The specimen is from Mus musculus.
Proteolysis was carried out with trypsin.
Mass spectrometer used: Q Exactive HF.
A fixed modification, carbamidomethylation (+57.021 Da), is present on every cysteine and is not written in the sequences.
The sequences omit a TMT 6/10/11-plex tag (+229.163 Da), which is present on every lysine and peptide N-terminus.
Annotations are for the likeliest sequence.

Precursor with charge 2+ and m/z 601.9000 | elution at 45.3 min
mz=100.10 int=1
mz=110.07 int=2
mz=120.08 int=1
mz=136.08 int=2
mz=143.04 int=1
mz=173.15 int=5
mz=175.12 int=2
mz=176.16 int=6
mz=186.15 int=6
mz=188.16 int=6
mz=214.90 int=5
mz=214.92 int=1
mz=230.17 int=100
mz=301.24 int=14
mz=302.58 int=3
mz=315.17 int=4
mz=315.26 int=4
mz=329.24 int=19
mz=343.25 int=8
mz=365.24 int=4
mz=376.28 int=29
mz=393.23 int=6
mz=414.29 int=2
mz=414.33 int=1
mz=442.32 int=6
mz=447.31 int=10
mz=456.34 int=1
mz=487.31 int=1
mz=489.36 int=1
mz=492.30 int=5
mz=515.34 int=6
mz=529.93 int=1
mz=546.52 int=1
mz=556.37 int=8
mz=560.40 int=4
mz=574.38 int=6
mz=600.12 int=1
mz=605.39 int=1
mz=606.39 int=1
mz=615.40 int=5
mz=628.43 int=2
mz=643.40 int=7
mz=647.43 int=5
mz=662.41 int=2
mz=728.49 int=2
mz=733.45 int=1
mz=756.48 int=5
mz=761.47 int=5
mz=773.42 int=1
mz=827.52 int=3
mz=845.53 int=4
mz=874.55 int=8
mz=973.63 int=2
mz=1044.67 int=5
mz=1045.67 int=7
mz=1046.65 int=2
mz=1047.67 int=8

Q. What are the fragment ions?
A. 376.28 is y1, 447.31 is y2, 560.40 is y3, 647.43 is y4, 761.47 is y5, 874.55 is y6, 329.24 is b1, 442.32 is b2, 556.37 is b3, 643.40 is b4, 756.48 is b5, 827.52 is b6, 301.24 is a1, 414.33 is a2, 615.40 is a4, 728.49 is a5, 315.17 is LNS internal, 230.17 is whole tag

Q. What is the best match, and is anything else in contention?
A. VLNSLAK
Probability correct: 99%

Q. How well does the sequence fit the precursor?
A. Error +4.5 ppm vs. calculated m/z 601.8973.

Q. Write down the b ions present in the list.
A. b1, b2, b3, b4, b5 and b6.

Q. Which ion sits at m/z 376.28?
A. That's y1 at m/z 376.28, in other words the last residue (K), charge 1+.